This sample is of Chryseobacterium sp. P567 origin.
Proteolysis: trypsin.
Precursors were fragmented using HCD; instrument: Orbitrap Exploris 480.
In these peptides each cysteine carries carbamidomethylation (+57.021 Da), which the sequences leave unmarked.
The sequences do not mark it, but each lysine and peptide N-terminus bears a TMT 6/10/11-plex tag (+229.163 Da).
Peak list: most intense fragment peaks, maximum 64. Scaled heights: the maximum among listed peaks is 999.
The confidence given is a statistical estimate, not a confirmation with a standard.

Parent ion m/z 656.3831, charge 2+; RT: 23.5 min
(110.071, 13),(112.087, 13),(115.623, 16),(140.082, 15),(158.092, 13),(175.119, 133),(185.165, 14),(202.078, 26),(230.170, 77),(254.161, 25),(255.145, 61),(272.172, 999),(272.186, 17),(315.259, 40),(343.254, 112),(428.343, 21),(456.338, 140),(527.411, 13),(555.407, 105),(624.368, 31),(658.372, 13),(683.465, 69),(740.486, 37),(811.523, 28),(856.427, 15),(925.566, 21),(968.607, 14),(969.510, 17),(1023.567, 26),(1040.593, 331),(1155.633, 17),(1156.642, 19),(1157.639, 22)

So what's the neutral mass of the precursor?
1310.752 Da. Working: subtract the proton mass 1.00728 from the m/z, then multiply by 2.

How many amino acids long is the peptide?
Residue count: 10.

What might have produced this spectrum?
1) LIVQGANDPR	very strong

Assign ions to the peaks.
272.17 is y2, 1040.59 is b8, 456.34 is b2, 175.12 is y1, 343.25 is b1, 555.41 is b3, 230.17 is intact tag, 683.47 is b4, 255.15 is y2-17, 315.26 is a1, 740.49 is b5, 811.52 is b6, 1023.57 is b8-17, 254.16 is y2-18, 925.57 is b7, 428.34 is a2, 969.51 is y9, 856.43 is y8, 527.41 is a3, 158.09 is y1-17, 112.09 is immonium R-17

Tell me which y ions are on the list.
y1, y2, y8 and y9.

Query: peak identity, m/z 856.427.
mz=856.427; ion=y8; description=the last 8 residues (VQGANDPR), charge 1+

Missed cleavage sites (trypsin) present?
It has none.